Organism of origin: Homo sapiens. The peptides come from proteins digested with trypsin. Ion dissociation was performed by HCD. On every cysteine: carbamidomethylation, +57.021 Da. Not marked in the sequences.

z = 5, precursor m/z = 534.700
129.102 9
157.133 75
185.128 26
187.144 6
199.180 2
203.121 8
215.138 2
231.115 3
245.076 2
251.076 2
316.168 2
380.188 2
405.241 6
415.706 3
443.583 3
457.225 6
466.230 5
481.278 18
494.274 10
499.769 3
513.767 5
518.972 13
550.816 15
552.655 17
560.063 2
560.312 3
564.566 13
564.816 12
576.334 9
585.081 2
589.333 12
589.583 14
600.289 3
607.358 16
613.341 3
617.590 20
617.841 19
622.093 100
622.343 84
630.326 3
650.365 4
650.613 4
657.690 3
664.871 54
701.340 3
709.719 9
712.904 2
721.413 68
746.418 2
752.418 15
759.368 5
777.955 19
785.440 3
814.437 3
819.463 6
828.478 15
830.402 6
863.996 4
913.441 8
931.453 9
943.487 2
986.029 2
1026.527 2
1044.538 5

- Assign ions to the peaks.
  * 494.27 = y8(2+)
* 550.82 = y9(2+)
* 607.36 = y10(2+)
* 405.24 = y10(3+)
* 664.87 = y11(2+)
* 443.58 = y11(3+)
* 721.41 = y12(2+)
* 481.28 = y12(3+)
* 777.96 = y13(2+)
* 518.97 = y13(3+)
* 828.48 = y14(2+)
* 552.66 = y14(3+)
* 864.00 = y15(2+)
* 576.33 = y15(3+)
* 986.03 = y17(2+)
* 657.69 = y17(3+)
* 709.72 = y19(3+)
* 752.42 = y20(3+)
* 185.13 = b2
* 316.17 = b3
* 943.49 = b9
* 712.90 = y12-NH3(2+)
* 157.13 = a2
* 187.14 = int TI-CO
* 203.12 = int MV-CO
* 215.14 = int TI
* 231.12 = int MV
* 245.08 = int DE

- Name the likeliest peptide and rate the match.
  AIMVKGVDEATIIDILTKRNNAQR
Chance of being right: 99%

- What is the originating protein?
  Annexin A1 (ANXA1, P04083), residues 54 to 77.

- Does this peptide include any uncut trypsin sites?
  3 skipped, after K5, K18 and R19.